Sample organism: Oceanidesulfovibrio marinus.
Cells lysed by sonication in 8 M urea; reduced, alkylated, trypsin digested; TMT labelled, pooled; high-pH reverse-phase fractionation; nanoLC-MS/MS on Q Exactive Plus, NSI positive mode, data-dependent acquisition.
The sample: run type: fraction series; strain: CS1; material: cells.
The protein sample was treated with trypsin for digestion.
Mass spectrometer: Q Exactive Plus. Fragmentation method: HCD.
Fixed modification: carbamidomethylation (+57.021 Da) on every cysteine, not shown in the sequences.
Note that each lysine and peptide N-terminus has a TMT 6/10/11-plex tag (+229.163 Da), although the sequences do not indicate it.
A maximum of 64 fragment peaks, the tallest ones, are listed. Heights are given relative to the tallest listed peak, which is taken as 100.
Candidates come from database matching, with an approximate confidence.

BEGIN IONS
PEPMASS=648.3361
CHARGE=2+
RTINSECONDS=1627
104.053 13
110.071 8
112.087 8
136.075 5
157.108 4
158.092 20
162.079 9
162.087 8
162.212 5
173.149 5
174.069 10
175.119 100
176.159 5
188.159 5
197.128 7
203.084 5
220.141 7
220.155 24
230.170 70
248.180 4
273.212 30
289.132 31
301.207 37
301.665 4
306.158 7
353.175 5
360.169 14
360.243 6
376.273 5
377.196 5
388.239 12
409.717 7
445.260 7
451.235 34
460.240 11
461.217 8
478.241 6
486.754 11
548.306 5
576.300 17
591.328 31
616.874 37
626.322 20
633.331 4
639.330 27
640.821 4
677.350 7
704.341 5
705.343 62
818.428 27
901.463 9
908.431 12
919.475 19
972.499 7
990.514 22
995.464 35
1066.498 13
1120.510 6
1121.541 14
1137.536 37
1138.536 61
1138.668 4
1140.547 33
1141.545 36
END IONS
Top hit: ASGMEITAMR (0.99)
Modifications: only the fixed ones; Molecular formula: C50[13C]4H95N14[15N]O17S2; Theoretical neutral mass: 1294.6576 Da; Explained intensity: 59%; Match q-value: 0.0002; Source protein: Leucine-binding protein domain-containing protein (DQK91_20595, A0A6P1ZBK3); Protein positions: 436-445; Measured neutral mass: 1294.658 Da; Residues whose order the peaks leave open: none
Peak assignments:
175.12  y1
306.16  y2
377.20  y3
478.24  y4
591.33  y5
908.43  y8
995.46  y9
301.21  b1
388.24  b2
445.26  b3
576.30  b4
705.34  b5
818.43  b6
919.48  b7
990.51  b8
157.11  y1-H2O
158.09  y1-NH3
289.13  y2-NH3
360.17  y3-NH3
461.22  y4-NH3
901.46  b7-H2O
972.50  b8-H2O
273.21  a1
360.24  a2
548.31  a4
677.35  a5
639.33  prec-H2O^2
203.08  internal-AM
104.05  Imm-M
112.09  Imm-R-NH3
230.17  cleaved tag